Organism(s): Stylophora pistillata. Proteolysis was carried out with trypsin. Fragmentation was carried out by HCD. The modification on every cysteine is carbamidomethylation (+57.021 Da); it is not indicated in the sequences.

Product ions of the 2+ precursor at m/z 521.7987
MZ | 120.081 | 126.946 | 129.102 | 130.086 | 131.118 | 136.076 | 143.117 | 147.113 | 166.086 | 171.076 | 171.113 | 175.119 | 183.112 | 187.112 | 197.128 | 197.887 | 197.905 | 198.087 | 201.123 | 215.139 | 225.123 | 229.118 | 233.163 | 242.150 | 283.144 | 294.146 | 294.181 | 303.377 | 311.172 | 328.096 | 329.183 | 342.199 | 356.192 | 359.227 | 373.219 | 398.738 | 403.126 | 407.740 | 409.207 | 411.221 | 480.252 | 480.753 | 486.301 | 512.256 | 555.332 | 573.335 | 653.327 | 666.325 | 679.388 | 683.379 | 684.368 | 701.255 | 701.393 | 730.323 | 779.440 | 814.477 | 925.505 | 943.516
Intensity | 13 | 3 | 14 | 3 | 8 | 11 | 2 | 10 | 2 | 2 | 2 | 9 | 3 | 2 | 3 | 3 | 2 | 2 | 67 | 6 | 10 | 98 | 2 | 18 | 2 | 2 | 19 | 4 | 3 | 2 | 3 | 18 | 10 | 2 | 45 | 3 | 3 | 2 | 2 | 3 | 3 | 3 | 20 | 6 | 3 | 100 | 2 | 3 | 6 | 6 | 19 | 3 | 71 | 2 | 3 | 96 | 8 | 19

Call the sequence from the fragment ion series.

Converting the precursor at m/z 521.7987 (2+) to neutral mass gives 1041.583 Da.

y fragments, read from the C-terminus, starting with one water and one proton (19.018):
y1 175.119: +156.101 = R
y3 373.219: +198.100 = a mass that would fit P + T
y4 486.301: +113.082 = L/I
y5 573.335: +87.034 = S
y6 701.393: +128.058 = Q
y7 814.477: +113.084 = L/I
y8 943.516: +129.039 = E
Final y -> MH+: 99.07 = V

In the b series, reading runs from the N-terminus and begins at a proton (1.007):
b2 229.118: +228.111 = a mass that would fit D + L/I, or E + V, or M + P
b3 342.199: +113.081 = L/I

What the steps support is VELQSL<198.100>R; they leave the rest open. Read L as L or I.

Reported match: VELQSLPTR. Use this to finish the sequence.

- PT: calculated 198.100, observed 198.100
Whole peptide: calculated 1041.582 Da, measured 1041.583.

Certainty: near certain, 99%
Assignments: 573.335 y5; 229.118 b2; 814.477 y7; 701.393 y6; 201.123 a2; 373.219 y3; 486.301 y4; 943.516 y8; 684.368 y6-NH3; 342.199 b3; 242.150 internal-LQ; 356.192 y3-NH3; 175.119 y1; 925.505 y8-H2O; 683.379 y6-H2O; 398.738 y7-H2O 2+; 329.183 internal-LQS; 311.172 internal-LQS-H2O; 407.740 y7 2+